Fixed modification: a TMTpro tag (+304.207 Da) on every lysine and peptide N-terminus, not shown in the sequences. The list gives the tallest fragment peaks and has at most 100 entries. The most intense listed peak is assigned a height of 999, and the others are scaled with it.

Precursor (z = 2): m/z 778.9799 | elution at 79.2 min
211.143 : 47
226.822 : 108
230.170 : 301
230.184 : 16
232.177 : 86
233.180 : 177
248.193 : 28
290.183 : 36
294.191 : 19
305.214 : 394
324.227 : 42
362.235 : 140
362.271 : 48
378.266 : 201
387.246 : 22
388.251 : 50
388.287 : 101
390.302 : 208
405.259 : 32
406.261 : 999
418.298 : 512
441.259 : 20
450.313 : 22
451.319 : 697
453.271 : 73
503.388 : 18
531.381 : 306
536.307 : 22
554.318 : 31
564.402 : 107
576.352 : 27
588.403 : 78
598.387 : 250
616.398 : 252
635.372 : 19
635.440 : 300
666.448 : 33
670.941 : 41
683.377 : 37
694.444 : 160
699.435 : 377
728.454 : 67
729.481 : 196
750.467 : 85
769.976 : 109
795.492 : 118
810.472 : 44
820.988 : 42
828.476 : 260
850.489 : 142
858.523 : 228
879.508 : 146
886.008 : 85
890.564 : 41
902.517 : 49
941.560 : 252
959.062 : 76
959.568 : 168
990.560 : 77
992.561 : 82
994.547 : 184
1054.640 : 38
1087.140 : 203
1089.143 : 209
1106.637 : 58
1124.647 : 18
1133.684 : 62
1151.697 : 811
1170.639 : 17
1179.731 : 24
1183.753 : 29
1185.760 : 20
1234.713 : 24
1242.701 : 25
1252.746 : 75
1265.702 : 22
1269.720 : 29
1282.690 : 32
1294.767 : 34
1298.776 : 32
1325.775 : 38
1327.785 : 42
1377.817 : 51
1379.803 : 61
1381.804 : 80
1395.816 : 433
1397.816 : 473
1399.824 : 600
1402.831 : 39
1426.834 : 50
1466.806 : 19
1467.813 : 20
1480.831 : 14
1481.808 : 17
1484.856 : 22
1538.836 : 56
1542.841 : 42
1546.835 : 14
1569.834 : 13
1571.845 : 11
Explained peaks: internal PL (211.14) | intact tag (305.21) | internal PLL (324.23) | a1 (378.27) | b1 (406.26) | y1 (451.32) | internal PLLE (453.27) | internal PLLET (554.32) | y7^2 (576.35) | a3 (588.40) | y2 (598.39) | b3 (616.40) | y3 (699.44) | b4 (729.48) | parent-18^2 (769.98) | y4-18 (810.47) | y4 (828.48) | b5 (858.52) | y5 (941.56) | b6 (959.57) | y6 (1054.64) | b7 (1106.64) | y7-18 (1133.68) | y7 (1151.70)
Interpretation: TPLLETFK
Reliability: very high, 99%
Next best: none in contention
Mods: only the fixed ones
Elemental formula: C61[13C]14H123N11[15N]4O19
Monoisotopic mass: 1555.9471 Da
Intensity explained: 45%
Cleavages seen: 7 of 7
Organism: Bdellovibrio bacteriovorus
Neutral mass: 1555.945 Da
Residues whose order the peaks leave open: none
Likely also present: IIYTLKDEDAIK (3+, m/z 778.81): b2 (531.38) | y2 (564.40) | y3 (635.44) | b3 (694.44) | y4 (750.47) | b4 (795.49) | y5 (879.51) | y7 (1426.83)

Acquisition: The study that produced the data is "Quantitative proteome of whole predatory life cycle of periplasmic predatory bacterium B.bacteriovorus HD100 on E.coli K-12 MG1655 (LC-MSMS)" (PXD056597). Sample source (organism): Bdellovibrio bacteriovorus HD100. The sample: strain: HD100 and K-12 MG1655; material: cell pellet; genotype: wild type; medium: Ca/HEPES buffer. Digestion was done with trypsin. The instrument in this experiment was Orbitrap Fusion Lumos.